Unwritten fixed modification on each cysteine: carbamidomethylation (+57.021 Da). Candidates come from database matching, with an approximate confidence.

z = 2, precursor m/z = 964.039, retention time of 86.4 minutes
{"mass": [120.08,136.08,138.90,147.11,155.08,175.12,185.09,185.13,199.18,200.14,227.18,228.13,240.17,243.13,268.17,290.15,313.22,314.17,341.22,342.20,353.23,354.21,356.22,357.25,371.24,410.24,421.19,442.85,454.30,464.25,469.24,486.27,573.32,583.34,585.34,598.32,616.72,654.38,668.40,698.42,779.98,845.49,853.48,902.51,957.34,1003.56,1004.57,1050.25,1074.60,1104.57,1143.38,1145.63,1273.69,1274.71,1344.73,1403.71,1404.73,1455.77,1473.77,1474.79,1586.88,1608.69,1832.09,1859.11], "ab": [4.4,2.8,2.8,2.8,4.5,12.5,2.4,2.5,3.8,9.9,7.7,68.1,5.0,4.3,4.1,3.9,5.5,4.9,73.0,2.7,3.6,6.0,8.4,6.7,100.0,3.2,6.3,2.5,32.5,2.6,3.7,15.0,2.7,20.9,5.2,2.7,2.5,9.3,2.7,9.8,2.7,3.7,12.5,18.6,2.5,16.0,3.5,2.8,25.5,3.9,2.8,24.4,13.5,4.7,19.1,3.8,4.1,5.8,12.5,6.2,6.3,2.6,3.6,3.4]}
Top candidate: [Carbamyl]-ALLLEAQAATGFLVDPVR
Posterior probability: 99%
Not ruled out: none found
Mods: carbamylation on the N-terminus
Molecular formula: C87H143N23O26
Calculated monoisotopic mass: 1926.0575 Da
Share of listed intensity explained: 82%
Cleavages seen: 15 of 17
Source protein: Plectin (PLEC, Q15149)
Protein positions: 3523-3540
Precursor neutral mass: 1926.063 Da
Peak annotations: 371.24: y3; 341.22: b3; 228.13: b2; 454.30: b4; 1074.60: y10; 1145.63: y11; 583.34: b5; 1344.73: y13; 902.51: y8; 1003.56: y9; 486.27: y4; 1273.69: y12; 853.48: b8; 1473.77: y14; 175.12: y1; 200.14: a2; 698.42: y6; 654.38: b6; 356.22: internal LLE; 227.18: internal LL; 354.21: y3-17; 313.22: a3; 585.34: y5; 314.17: internal LEA; 120.08: immonium F; 243.13: internal LE; 199.18: internal LL-28; 845.49: y7; 469.24: y4-17; 353.23: y3-18; 573.32: y11(2+)

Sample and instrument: The biological source of the sample is Homo sapiens. Recorded for this sample: clinical group: histologically normal; time: adult; material: monocytes; extract: basic reversed-phase peptide fractionation; method: basic reversed-phase fractionation, LTQ Orbitrap Elite; fraction: 05. Fragmentation mode: HCD.